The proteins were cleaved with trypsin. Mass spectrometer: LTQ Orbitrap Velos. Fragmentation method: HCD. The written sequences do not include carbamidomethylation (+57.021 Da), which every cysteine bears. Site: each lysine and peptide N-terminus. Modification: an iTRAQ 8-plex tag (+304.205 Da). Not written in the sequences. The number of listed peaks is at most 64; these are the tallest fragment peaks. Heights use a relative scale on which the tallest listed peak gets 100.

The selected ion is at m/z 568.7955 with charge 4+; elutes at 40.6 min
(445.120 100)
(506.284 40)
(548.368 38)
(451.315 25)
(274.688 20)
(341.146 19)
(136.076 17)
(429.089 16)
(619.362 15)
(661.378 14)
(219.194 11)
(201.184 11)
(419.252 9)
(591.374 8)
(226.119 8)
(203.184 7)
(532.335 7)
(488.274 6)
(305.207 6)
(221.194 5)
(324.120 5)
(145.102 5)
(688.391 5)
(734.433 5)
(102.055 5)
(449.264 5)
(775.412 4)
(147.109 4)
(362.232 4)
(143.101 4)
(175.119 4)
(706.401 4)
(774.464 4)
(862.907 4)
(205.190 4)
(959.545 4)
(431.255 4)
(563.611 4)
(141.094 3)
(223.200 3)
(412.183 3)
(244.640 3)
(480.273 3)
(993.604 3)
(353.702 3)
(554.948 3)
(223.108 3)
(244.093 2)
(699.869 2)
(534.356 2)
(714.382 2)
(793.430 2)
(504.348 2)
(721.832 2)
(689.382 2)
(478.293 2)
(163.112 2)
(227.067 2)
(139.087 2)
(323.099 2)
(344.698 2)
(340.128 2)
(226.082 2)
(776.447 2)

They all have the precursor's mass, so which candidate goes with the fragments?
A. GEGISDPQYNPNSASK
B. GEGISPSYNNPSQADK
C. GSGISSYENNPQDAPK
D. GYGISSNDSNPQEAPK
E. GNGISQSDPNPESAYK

Candidate C: GSGISSYENNPQDAPK.

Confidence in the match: very high
Ions assigned:
ion	m/z
b3	506.284
y2	548.368
y1	451.315
y2^2	274.688
int PQD	341.146
imm(Y)	136.076
b4	619.362
a4	591.374
b3-H2O	488.274
tag ion	305.207
b5-H2O	688.391
y4	734.433
imm(E)	102.055
b2	449.264
b1	362.232
b5	706.401
y6	959.545
b2-H2O	431.255
int PQDA	412.183
y6^2	480.273
b6	793.430
b5-H2O M+1	689.382
a3	478.293